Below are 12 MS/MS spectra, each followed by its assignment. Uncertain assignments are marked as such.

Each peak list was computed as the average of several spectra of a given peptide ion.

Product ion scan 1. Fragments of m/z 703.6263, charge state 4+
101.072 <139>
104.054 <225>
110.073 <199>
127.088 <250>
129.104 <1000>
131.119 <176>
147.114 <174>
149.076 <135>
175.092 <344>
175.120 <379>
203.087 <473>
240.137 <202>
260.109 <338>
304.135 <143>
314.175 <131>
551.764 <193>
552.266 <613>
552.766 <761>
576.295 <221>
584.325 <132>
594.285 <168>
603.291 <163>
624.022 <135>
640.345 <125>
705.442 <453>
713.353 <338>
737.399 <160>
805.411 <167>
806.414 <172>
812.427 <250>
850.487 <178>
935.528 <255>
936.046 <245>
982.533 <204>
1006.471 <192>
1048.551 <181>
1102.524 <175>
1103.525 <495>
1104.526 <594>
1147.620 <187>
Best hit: AVRIVAERLQDC(cam)YAALGIVHTHYR [60%] or another sequence or form [40%]
What each peak is:
101.072 <139> <imm(Q)>
104.054 <225> <?>
110.073 <199> <imm(H)>
127.088 <250> <?>
129.104 <1000> <?>
131.119 <176> <?>
147.114 <174> <?>
149.076 <135> <?>
175.092 <344> <?>
175.120 <379> <y1>
203.087 <473> <?>
240.137 <202> <?>
260.109 <338> <?>
304.135 <143> <?>
314.175 <131> <?>
551.764 <193> <?>
552.266 <613> <?>
552.766 <761> <?>
576.295 <221> <y4>
584.325 <132> <?>
594.285 <168> <?>
603.291 <163> <?>
624.022 <135> <?>
640.345 <125> <?>
705.442 <453> <?>
713.353 <338> <y5>
737.399 <160> <?>
805.411 <167> <?>
806.414 <172> <?>
812.427 <250> <y6>
850.487 <178> <?>
935.528 <255> <?>
936.046 <245> <?>
982.533 <204> <y8>
1006.471 <192> <?>
1048.551 <181> <?>
1102.524 <175> <?>
1103.525 <495> <?>
1104.526 <594> <?>
1147.620 <187> <?>

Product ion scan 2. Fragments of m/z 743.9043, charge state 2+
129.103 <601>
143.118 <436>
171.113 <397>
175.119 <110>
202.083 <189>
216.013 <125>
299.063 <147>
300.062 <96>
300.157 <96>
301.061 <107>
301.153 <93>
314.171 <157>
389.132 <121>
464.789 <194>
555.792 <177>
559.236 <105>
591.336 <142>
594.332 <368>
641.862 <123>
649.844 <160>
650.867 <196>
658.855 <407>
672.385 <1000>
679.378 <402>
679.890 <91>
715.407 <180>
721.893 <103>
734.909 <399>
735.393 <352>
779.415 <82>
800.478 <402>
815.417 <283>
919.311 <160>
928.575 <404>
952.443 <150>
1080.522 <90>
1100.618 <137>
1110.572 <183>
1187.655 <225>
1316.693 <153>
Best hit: AVESGDKKPLRTW [99%]
What each peak is:
129.103 <601> <?>
143.118 <436> <a2>
171.113 <397> <b2>
175.119 <110> <?>
202.083 <189> <?>
216.013 <125> <?>
299.063 <147> <?>
300.062 <96> <?>
300.157 <96> <b3>
301.061 <107> <?>
301.153 <93> <GDK internal>
314.171 <157> <?>
389.132 <121> <ESGD internal>
464.789 <194> <y7++>
555.792 <177> <?>
559.236 <105> <b6>
591.336 <142> <b11++>
594.332 <368> <y10++>
641.862 <123> <b12++>
649.844 <160> <y11-H2O++>
650.867 <196> <?>
658.855 <407> <y11++>
672.385 <1000> <y5>
679.378 <402> <?>
679.890 <91> <?>
715.407 <180> <?>
721.893 <103> <?>
734.909 <399> <p-H2O++>
735.393 <352> <p-NH3++>
779.415 <82> <?>
800.478 <402> <y6>
815.417 <283> <b8>
919.311 <160> <?>
928.575 <404> <y7>
952.443 <150> <?>
1080.522 <90> <?>
1100.618 <137> <y9>
1110.572 <183> <?>
1187.655 <225> <y10>
1316.693 <153> <y11>

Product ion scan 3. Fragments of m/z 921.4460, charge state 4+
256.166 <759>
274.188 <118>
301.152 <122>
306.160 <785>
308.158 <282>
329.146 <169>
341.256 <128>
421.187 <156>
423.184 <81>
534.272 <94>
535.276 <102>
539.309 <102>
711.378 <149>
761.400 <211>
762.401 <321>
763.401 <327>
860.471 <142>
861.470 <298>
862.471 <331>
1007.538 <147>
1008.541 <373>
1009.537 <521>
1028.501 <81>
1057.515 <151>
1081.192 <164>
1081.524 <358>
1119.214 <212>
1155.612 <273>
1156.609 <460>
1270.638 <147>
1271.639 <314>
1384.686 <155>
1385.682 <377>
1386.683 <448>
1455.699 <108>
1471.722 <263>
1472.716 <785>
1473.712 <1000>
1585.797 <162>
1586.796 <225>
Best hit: DGGVIASGYNEELDEWRALADGATDYLERLEVR [60%] or another sequence or form [40%]
What each peak is:
256.166 <759> <?>
274.188 <118> <y2>
301.152 <122> <a4>
306.160 <785> <?>
308.158 <282> <?>
329.146 <169> <b4>
341.256 <128> <?>
421.187 <156> <?>
423.184 <81> <?>
534.272 <94> <?>
535.276 <102> <?>
539.309 <102> <y8++>
711.378 <149> <y12++>
761.400 <211> <?>
762.401 <321> <?>
763.401 <327> <?>
860.471 <142> <?>
861.470 <298> <?>
862.471 <331> <?>
1007.538 <147> <?>
1008.541 <373> <?>
1009.537 <521> <?>
1028.501 <81> <y26+++>
1057.515 <151> <y27+++>
1081.192 <164> <y28+++>
1081.524 <358> <y28+++ isotope>
1119.214 <212> <?>
1155.612 <273> <?>
1156.609 <460> <?>
1270.638 <147> <?>
1271.639 <314> <?>
1384.686 <155> <?>
1385.682 <377> <?>
1386.683 <448> <?>
1455.699 <108> <?>
1471.722 <263> <?>
1472.716 <785> <?>
1473.712 <1000> <?>
1585.797 <162> <?>
1586.796 <225> <?>

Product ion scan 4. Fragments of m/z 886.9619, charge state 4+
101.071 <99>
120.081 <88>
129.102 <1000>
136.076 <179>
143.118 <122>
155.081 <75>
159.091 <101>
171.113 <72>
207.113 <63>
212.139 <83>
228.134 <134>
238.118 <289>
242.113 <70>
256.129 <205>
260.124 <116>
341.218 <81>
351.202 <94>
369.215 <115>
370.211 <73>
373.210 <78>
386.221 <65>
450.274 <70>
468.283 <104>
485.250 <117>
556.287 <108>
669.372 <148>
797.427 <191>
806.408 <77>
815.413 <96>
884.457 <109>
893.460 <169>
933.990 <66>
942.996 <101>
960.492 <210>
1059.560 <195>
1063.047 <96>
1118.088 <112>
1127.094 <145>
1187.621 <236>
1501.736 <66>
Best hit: AVGWAALQYVQPGTIVGVGTGSTAAHFIDALGTMKG [90%]
What each peak is:
101.071 <99> <imm(Q)>
120.081 <88> <imm(F)>
129.102 <1000> <?>
136.076 <179> <imm(Y)>
143.118 <122> <a2>
155.081 <75> <PG internal>
159.091 <101> <imm(W)>
171.113 <72> <b2>
207.113 <63> <?>
212.139 <83> <?>
228.134 <134> <b3>
238.118 <289> <y5-H2O++>
242.113 <70> <STA-H2O internal>
256.129 <205> <PGT internal>
260.124 <116> <STA internal>
341.218 <81> <?>
351.202 <94> <?>
369.215 <115> <PGTI internal>
370.211 <73> <?>
373.210 <78> <?>
386.221 <65> <?>
450.274 <70> <?>
468.283 <104> <PGTIV internal>
485.250 <117> <b5>
556.287 <108> <b6>
669.372 <148> <b7>
797.427 <191> <b8>
806.408 <77> <?>
815.413 <96> <?>
884.457 <109> <?>
893.460 <169> <?>
933.990 <66> <?>
942.996 <101> <?>
960.492 <210> <b9>
1059.560 <195> <b10>
1063.047 <96> <?>
1118.088 <112> <?>
1127.094 <145> <?>
1187.621 <236> <b11>
1501.736 <66> <y15-H2O>

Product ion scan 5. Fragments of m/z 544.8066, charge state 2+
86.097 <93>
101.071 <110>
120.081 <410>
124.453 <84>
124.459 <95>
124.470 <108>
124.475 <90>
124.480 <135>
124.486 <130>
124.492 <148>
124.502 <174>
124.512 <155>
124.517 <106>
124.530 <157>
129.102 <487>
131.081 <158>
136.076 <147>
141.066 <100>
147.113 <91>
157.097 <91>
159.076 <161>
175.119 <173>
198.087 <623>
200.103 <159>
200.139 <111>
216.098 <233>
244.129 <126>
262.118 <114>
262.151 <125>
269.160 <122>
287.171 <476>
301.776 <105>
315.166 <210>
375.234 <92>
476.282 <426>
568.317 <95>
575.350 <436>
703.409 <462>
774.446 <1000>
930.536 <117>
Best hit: ASGVAQVTISR [99%]
What each peak is:
86.097 <93> <imm(L/I)>
101.071 <110> <imm(Q)>
120.081 <410> <?>
124.453 <84> <?>
124.459 <95> <?>
124.470 <108> <?>
124.475 <90> <?>
124.480 <135> <?>
124.486 <130> <?>
124.492 <148> <?>
124.502 <174> <?>
124.512 <155> <?>
124.517 <106> <?>
124.530 <157> <?>
129.102 <487> <GV-CO internal>
131.081 <158> <a2>
136.076 <147> <?>
141.066 <100> <b2-H2O>
147.113 <91> <?>
157.097 <91> <GV internal>
159.076 <161> <b2>
175.119 <173> <y1>
198.087 <623> <b3-H2O>
200.103 <159> <AQ internal>
200.139 <111> <?>
216.098 <233> <b3>
244.129 <126> <SGV internal>
262.118 <114> <?>
262.151 <125> <y2>
269.160 <122> <?>
287.171 <476> <a4>
301.776 <105> <?>
315.166 <210> <b4>
375.234 <92> <y3>
476.282 <426> <y4>
568.317 <95> <?>
575.350 <436> <y5>
703.409 <462> <y6>
774.446 <1000> <y7>
930.536 <117> <y9>

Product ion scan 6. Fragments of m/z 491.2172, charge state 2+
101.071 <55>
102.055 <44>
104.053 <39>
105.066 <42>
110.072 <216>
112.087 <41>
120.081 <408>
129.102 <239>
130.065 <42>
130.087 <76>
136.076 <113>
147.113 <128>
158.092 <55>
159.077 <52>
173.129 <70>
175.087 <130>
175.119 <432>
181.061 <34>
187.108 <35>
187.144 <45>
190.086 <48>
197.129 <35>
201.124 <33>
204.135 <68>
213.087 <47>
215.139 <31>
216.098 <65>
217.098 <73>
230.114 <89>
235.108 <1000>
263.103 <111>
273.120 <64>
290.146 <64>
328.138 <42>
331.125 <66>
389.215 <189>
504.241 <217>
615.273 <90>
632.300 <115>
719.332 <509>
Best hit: DFSQDVDR [99%]
What each peak is:
101.071 <55> <imm(Q)>
102.055 <44> <?>
104.053 <39> <?>
105.066 <42> <?>
110.072 <216> <?>
112.087 <41> <imm(R-NH3)>
120.081 <408> <imm(F)>
129.102 <239> <?>
130.065 <42> <?>
130.087 <76> <?>
136.076 <113> <?>
147.113 <128> <?>
158.092 <55> <y1-NH3>
159.077 <52> <?>
173.129 <70> <?>
175.087 <130> <?>
175.119 <432> <y1>
181.061 <34> <?>
187.108 <35> <?>
187.144 <45> <?>
190.086 <48> <?>
197.129 <35> <?>
201.124 <33> <?>
204.135 <68> <?>
213.087 <47> <?>
215.139 <31> <?>
216.098 <65> <SQ internal>
217.098 <73> <?>
230.114 <89> <?>
235.108 <1000> <a2>
263.103 <111> <b2>
273.120 <64> <y2-NH3>
290.146 <64> <y2>
328.138 <42> <?>
331.125 <66> <SQD internal>
389.215 <189> <y3>
504.241 <217> <y4>
615.273 <90> <y5-NH3>
632.300 <115> <y5>
719.332 <509> <y6>

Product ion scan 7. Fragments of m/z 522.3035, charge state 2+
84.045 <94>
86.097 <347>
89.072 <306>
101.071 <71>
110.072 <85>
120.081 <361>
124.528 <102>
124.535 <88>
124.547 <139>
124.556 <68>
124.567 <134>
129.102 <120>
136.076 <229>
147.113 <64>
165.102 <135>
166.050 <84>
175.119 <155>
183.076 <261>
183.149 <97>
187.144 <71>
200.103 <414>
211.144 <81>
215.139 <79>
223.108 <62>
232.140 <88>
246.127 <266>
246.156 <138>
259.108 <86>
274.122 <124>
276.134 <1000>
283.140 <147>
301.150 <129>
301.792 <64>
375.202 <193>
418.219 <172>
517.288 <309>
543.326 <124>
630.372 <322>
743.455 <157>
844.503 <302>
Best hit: AQTLIVWGR [99%]
What each peak is:
84.045 <94> <imm(Q-NH3)>
86.097 <347> <imm(L/I)>
89.072 <306> <?>
101.071 <71> <imm(Q)>
110.072 <85> <?>
120.081 <361> <?>
124.528 <102> <?>
124.535 <88> <?>
124.547 <139> <?>
124.556 <68> <?>
124.567 <134> <?>
129.102 <120> <?>
136.076 <229> <?>
147.113 <64> <?>
165.102 <135> <?>
166.050 <84> <?>
175.119 <155> <y1>
183.076 <261> <b2-NH3>
183.149 <97> <?>
187.144 <71> <?>
200.103 <414> <b2>
211.144 <81> <?>
215.139 <79> <?>
223.108 <62> <?>
232.140 <88> <y2>
246.127 <266> <?>
246.156 <138> <?>
259.108 <86> <?>
274.122 <124> <?>
276.134 <1000> <?>
283.140 <147> <b3-H2O>
301.150 <129> <b3>
301.792 <64> <?>
375.202 <193> <?>
418.219 <172> <y3>
517.288 <309> <y4>
543.326 <124> <?>
630.372 <322> <y5>
743.455 <157> <y6>
844.503 <302> <y7>

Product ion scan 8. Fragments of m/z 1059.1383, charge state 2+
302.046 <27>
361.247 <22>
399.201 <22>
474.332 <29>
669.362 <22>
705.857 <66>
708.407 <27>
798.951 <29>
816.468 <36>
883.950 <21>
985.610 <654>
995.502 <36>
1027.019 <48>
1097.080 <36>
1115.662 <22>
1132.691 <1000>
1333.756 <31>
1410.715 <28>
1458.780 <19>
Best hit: APVVVPAGVDVKINGQVITIK [60%] or another sequence or form [40%]
What each peak is:
302.046 <27> <?>
361.247 <22> <y3>
399.201 <22> <NGQV internal>
474.332 <29> <y4>
669.362 <22> <?>
705.857 <66> <?>
708.407 <27> <?>
798.951 <29> <?>
816.468 <36> <?>
883.950 <21> <?>
985.610 <654> <y9>
995.502 <36> <?>
1027.019 <48> <?>
1097.080 <36> <?>
1115.662 <22> <b12-NH3>
1132.691 <1000> <b12>
1333.756 <31> <?>
1410.715 <28> <?>
1458.780 <19> <?>

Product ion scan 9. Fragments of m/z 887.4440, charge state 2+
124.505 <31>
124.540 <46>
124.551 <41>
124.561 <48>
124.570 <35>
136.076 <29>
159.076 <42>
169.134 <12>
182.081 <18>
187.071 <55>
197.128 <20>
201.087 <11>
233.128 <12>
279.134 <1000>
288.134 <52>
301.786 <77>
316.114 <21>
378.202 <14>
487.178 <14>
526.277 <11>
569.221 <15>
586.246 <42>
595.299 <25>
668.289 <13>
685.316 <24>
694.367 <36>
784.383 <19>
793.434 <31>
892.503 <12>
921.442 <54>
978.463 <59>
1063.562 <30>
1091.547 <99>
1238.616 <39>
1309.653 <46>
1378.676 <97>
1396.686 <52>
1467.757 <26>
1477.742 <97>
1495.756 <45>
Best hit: DAEGNVVVHGIFASVPY [99%]
What each peak is:
124.505 <31> <?>
124.540 <46> <?>
124.551 <41> <?>
124.561 <48> <?>
124.570 <35> <?>
136.076 <29> <imm(Y)>
159.076 <42> <a2>
169.134 <12> <VP-CO internal>
182.081 <18> <y1>
187.071 <55> <b2>
197.128 <20> <VP internal>
201.087 <11> <AE internal>
233.128 <12> <?>
279.134 <1000> <y2>
288.134 <52> <?>
301.786 <77> <?>
316.114 <21> <b3>
378.202 <14> <y3>
487.178 <14> <b5>
526.277 <11> <?>
569.221 <15> <b6-NH3>
586.246 <42> <b6>
595.299 <25> <?>
668.289 <13> <b7-NH3>
685.316 <24> <b7>
694.367 <36> <?>
784.383 <19> <b8>
793.434 <31> <?>
892.503 <12> <?>
921.442 <54> <b9>
978.463 <59> <b10>
1063.562 <30> <a11>
1091.547 <99> <b11>
1238.616 <39> <b12>
1309.653 <46> <b13>
1378.676 <97> <b14-H2O>
1396.686 <52> <b14>
1467.757 <26> <a15>
1477.742 <97> <b15-H2O>
1495.756 <45> <b15>

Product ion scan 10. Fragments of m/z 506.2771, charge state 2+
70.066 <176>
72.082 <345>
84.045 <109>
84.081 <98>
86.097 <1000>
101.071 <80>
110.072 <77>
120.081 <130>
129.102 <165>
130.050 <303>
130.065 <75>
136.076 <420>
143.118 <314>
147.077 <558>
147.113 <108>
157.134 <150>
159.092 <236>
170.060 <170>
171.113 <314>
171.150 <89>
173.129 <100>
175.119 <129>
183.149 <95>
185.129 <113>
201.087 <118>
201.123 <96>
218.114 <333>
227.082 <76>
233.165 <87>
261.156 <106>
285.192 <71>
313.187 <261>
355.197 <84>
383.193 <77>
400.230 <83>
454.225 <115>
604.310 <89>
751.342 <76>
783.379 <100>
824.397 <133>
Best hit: AVAAVN(deam)GPIAQ [90%]
What each peak is:
70.066 <176> <imm(P)>
72.082 <345> <imm(V)>
84.045 <109> <imm(Q-NH3)>
84.081 <98> <?>
86.097 <1000> <imm(L/I)>
101.071 <80> <imm(Q)>
110.072 <77> <?>
120.081 <130> <?>
129.102 <165> <?>
130.050 <303> <y1-NH3>
130.065 <75> <?>
136.076 <420> <?>
143.118 <314> <a2>
147.077 <558> <y1>
147.113 <108> <?>
157.134 <150> <IA-CO internal>
159.092 <236> <?>
170.060 <170> <?>
171.113 <314> <b2>
171.150 <89> <?>
173.129 <100> <?>
175.119 <129> <?>
183.149 <95> <?>
185.129 <113> <IA internal>
201.087 <118> <y2-NH3>
201.123 <96> <?>
218.114 <333> <y2>
227.082 <76> <?>
233.165 <87> <?>
261.156 <106> <?>
285.192 <71> <a4>
313.187 <261> <b4>
355.197 <84> <?>
383.193 <77> <N(deam)GPI internal>
400.230 <83> <?>
454.225 <115> <?>
604.310 <89> <?>
751.342 <76> <?>
783.379 <100> <?>
824.397 <133> <y9-NH3>

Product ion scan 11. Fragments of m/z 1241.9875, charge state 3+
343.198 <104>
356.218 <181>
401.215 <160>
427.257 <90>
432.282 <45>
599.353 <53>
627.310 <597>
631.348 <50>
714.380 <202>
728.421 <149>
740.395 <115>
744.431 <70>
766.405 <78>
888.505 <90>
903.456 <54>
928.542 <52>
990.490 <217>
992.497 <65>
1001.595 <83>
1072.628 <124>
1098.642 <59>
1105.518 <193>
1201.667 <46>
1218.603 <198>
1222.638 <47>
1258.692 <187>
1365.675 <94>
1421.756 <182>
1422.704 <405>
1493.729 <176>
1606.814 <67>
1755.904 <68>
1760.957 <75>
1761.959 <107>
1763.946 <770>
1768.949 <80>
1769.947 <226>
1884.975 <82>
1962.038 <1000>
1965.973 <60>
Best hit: AYAGYIAINISSPN(deam)TPGLRTLQYGEALDDLLTAIK [35%] or AYAGYIAIN(deam)ISSPNTPGLRTLQYGEALDDLLTAIK [25%] or another sequence or form [40%]
What each peak is for the first candidate:
343.198 <104> <TLQ internal>
356.218 <181> <?>
401.215 <160> <?>
427.257 <90> <?>
432.282 <45> <y4>
599.353 <53> <?>
627.310 <597> <?>
631.348 <50> <?>
714.380 <202> <?>
728.421 <149> <?>
740.395 <115> <?>
744.431 <70> <?>
766.405 <78> <y14-H2O++>
888.505 <90> <y8>
903.456 <54> <?>
928.542 <52> <?>
990.490 <217> <?>
992.497 <65> <?>
1001.595 <83> <y9>
1072.628 <124> <y10>
1098.642 <59> <?>
1105.518 <193> <?>
1201.667 <46> <y11>
1218.603 <198> <?>
1222.638 <47> <?>
1258.692 <187> <y12>
1365.675 <94> <?>
1421.756 <182> <y13>
1422.704 <405> <?>
1493.729 <176> <?>
1606.814 <67> <?>
1755.904 <68> <?>
1760.957 <75> <?>
1761.959 <107> <?>
1763.946 <770> <y16>
1768.949 <80> <?>
1769.947 <226> <?>
1884.975 <82> <?>
1962.038 <1000> <?>
1965.973 <60> <?>

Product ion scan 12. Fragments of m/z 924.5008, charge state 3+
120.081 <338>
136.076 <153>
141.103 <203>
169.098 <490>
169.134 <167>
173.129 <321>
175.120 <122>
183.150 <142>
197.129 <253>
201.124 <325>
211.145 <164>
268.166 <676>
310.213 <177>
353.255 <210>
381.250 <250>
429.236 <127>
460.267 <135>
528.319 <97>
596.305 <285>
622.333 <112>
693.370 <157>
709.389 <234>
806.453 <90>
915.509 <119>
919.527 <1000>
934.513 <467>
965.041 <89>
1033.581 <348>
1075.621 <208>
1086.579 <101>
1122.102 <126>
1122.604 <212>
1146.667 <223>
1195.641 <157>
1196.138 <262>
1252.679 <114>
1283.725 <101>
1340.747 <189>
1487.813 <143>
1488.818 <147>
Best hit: APVIFAN(deam)EVATGLFGHLVGAIAGGAVYR [99%]
What each peak is:
120.081 <338> <imm(F)>
136.076 <153> <imm(Y)>
141.103 <203> <a2>
169.098 <490> <b2>
169.134 <167> <PV-CO internal>
173.129 <321> <?>
175.120 <122> <y1>
183.150 <142> <?>
197.129 <253> <PV internal>
201.124 <325> <?>
211.145 <164> <?>
268.166 <676> <b3>
310.213 <177> <PVI internal>
353.255 <210> <a4>
381.250 <250> <b4>
429.236 <127> <?>
460.267 <135> <?>
528.319 <97> <b5>
596.305 <285> <?>
622.333 <112> <y6>
693.370 <157> <y7>
709.389 <234> <?>
806.453 <90> <y8>
915.509 <119> <y19++>
919.527 <1000> <?>
934.513 <467> <y10>
965.041 <89> <y20++>
1033.581 <348> <y11>
1075.621 <208> <?>
1086.579 <101> <?>
1122.102 <126> <?>
1122.604 <212> <y23++>
1146.667 <223> <y12>
1195.641 <157> <?>
1196.138 <262> <y24++>
1252.679 <114> <y25++>
1283.725 <101> <y13>
1340.747 <189> <y14>
1487.813 <143> <y15>
1488.818 <147> <y15 isotope>

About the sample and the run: The sample was sourced from Escherichia coli. Dissociation method: HCD.